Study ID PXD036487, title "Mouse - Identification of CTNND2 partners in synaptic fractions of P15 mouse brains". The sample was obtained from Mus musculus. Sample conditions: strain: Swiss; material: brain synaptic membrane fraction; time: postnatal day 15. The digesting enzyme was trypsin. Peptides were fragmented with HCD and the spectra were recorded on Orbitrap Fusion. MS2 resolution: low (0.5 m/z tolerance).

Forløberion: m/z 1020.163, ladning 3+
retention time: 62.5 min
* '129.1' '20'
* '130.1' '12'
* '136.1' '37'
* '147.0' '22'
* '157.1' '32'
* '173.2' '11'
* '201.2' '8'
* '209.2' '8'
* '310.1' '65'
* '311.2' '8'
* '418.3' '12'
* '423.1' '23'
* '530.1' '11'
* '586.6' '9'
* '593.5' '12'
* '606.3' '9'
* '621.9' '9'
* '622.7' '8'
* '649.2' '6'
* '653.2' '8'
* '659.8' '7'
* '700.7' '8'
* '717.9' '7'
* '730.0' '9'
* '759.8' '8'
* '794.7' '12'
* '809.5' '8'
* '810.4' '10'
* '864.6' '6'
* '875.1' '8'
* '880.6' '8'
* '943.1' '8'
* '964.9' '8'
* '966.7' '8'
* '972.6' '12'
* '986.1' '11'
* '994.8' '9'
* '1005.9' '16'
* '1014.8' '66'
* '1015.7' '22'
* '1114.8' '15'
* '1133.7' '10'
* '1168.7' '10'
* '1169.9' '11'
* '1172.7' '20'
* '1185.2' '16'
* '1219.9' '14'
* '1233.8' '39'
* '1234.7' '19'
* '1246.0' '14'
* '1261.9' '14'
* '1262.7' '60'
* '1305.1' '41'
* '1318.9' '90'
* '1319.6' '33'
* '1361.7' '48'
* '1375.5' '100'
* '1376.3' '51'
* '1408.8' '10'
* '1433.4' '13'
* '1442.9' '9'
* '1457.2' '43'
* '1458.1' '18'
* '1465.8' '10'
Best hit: RSTSTLYSQFQTAESENRSYEGILYK, 99%
PTMs: none
Theoretical neutral mass: 3057.4680 Da
Cleavages seen: 13 of 25
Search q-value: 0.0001
From protein: Myotubularin-related protein 5 (Sbf1, Q6ZPE2)
Species: Mus musculus
Measured neutral mass: 3057.467 Da
Residues the ladder does not order: R1-T3, S4-Y7, S8-Q11, S15-E16, N17-R18, S19-E21
Marked peaks:
ion	m/z
a1 or y1-H2O	129.1
immonium Y	136.1
y1	147.0
b3++	173.2
y2	310.1
y3	423.1
y13+++	530.1
y5	593.5
y10++	621.9
b12++	700.7
y12++	730.0
y13++	794.7
b7	809.5
y15++	880.6
y8	972.6
b21++	1233.8
b22++	1261.9
y22-H2O++	1305.1
b23++	1318.9
b24++	1375.5
b25++	1457.2